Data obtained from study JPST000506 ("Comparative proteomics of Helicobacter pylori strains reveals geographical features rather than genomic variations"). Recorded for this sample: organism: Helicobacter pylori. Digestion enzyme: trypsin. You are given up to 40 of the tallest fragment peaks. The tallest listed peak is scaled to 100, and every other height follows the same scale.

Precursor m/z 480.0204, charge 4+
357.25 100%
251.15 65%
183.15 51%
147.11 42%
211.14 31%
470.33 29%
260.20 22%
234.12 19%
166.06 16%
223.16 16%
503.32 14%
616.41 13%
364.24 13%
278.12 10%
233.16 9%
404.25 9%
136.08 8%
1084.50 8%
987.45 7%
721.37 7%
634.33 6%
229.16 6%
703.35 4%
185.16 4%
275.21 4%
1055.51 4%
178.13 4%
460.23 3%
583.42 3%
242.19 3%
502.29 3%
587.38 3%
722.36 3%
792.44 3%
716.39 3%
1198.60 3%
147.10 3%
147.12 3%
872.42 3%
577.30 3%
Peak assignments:
147.11	y(1) +K
260.20	y(2) +L
357.25	y(3) +P
470.33	y(4) +I
583.42	y(5) +L
251.15	b(2) +LH
364.24	b(3) +I
716.39	b(6) +NTH
242.19	y(2)-H2O
223.16	a(2)
183.15	internal-PL-CO
211.14	internal-PL
136.08	imm. Y
Hits:
* LHINTHKYDDPLIPLK: 99%
PTMs: none
Elemental formula: C89H141N23O24
Precursor mass error: +0.3 ppm
Explained intensity: 69%
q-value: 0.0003
Measured neutral mass: 1916.052 Da
Order not shown by the fragments: L1-H2, N4-H6, K7-P11